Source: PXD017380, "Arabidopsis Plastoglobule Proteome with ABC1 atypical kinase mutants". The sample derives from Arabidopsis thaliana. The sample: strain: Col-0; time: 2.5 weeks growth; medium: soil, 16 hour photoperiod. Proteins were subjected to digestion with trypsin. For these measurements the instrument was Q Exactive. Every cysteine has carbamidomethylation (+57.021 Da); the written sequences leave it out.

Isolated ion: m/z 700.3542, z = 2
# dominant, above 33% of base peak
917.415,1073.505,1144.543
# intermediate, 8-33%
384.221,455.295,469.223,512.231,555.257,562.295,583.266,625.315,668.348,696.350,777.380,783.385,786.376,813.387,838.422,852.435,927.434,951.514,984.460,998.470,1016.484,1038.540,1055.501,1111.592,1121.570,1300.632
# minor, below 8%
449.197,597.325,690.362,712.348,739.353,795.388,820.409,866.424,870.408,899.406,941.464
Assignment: VGVAGVMSHISTGGGA (prob. 0.99)
PTMs: none
Molecular formula: C58H98N18O20S
Calculated monoisotopic mass: 1398.6925 Da
Precursor error: +0.9 ppm
Share of listed intensity explained: 66%
Bond coverage: 9 of 15
Neutral mass: 1398.694 Da
Termini: one end was not made by the enzyme
Order taken from the database: G2-V3, S8-H9, T12-A16
Fragment ions:
ion	m/z
b5+	384.221
y6+	449.197
int MSHI	469.223
y9+	786.376
b9-H2O+	820.409
b9+	838.422
y10-H2O+	899.406
y10+	917.415
b10+	951.514
y11-H2O+	998.470
y11+	1016.484
b11+	1038.540
y12-H2O+	1055.501
y12+	1073.505
b12-H2O+	1121.570
y13+	1144.543
y15+	1300.632